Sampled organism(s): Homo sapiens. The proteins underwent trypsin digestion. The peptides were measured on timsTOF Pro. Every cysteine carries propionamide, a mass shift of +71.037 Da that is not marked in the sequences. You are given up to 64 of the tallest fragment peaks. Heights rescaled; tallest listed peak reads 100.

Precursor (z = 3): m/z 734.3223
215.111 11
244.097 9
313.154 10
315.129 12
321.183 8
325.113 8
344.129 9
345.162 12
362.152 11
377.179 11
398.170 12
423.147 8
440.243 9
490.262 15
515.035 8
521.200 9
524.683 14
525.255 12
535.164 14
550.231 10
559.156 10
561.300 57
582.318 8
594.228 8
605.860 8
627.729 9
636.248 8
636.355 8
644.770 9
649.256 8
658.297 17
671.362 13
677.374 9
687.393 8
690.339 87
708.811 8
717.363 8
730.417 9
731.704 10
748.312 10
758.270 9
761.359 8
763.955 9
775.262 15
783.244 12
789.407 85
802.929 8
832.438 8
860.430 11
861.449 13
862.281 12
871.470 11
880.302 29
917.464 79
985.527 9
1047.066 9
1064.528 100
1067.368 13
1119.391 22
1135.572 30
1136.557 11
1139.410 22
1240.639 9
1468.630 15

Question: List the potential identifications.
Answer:
1. DQGSCGSCWAFGAVEAISDR	0.99

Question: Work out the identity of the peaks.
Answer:
ion	m/z
y3	377.179
y4	490.262
y5	561.300
y6	690.339
y7	789.407
y9	917.464
y10	1064.528
y11	1135.572
b2	244.097
b8	880.302
b8-18	862.281
b10-18	1119.391

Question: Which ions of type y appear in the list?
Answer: y3, y4, y5, y6, y7, y9, y10 and y11.

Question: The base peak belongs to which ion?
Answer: Identity of m/z 1064.528: y10 - the last 10 residues (FGAVEAISDR), charge 1+.